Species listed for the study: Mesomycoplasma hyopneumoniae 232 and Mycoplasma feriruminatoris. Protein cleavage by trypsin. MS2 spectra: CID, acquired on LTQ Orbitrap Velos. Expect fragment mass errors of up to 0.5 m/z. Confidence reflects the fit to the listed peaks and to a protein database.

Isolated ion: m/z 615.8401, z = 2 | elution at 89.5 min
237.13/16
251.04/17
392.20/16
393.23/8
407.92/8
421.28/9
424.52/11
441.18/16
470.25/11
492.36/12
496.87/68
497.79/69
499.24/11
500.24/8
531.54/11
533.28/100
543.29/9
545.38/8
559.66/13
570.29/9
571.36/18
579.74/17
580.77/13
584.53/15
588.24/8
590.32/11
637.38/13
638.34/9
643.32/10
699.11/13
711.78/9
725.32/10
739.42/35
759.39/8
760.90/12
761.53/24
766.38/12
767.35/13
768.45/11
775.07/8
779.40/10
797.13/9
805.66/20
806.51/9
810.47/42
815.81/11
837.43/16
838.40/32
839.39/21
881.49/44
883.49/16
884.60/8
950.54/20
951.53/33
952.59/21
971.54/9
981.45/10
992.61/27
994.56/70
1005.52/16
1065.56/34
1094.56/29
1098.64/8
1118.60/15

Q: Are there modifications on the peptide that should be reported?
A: None.

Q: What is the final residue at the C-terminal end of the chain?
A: It is phenylalanine (F).

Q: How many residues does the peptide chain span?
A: The peptide is 12 residues long.

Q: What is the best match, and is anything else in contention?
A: IINEPTAAALAF
Confidence: 0.99

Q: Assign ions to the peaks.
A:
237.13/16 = y2
251.04/17 = ?
392.20/16 = ?
393.23/8 = ?
407.92/8 = ?
421.28/9 = y4
424.52/11 = ?
441.18/16 = ?
470.25/11 = b4
492.36/12 = y5
496.87/68 = ?
497.79/69 = ?
499.24/11 = ?
500.24/8 = ?
531.54/11 = ?
533.28/100 = ?
543.29/9 = ?
545.38/8 = ?
559.66/13 = ?
570.29/9 = ?
571.36/18 = ?
579.74/17 = ?
580.77/13 = ?
584.53/15 = ?
588.24/8 = ?
590.32/11 = ?
637.38/13 = ?
638.34/9 = ?
643.32/10 = ?
699.11/13 = ?
711.78/9 = ?
725.32/10 = ?
739.42/35 = b7
759.39/8 = ?
760.90/12 = ?
761.53/24 = y8
766.38/12 = ?
767.35/13 = ?
768.45/11 = ?
775.07/8 = ?
779.40/10 = ?
797.13/9 = ?
805.66/20 = ?
806.51/9 = ?
810.47/42 = b8
815.81/11 = ?
837.43/16 = ?
838.40/32 = ?
839.39/21 = ?
881.49/44 = b9
883.49/16 = ?
884.60/8 = ?
950.54/20 = ?
951.53/33 = ?
952.59/21 = ?
971.54/9 = ?
981.45/10 = ?
992.61/27 = ?
994.56/70 = b10
1005.52/16 = ?
1065.56/34 = b11
1094.56/29 = ?
1098.64/8 = ?
1118.60/15 = ?

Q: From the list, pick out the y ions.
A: y2, y4, y5 and y8.

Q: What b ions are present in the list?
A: b4, b7, b8, b9, b10 and b11.

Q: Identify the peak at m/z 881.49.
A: m/z 881.49 is assigned as b9, that is, the first 9 residues (IINEPTAAA), charge 1+.

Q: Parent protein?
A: Chaperone protein DnaK (dnaK, Q49539, Mesomycoplasma hyopneumoniae), residues 144 to 155.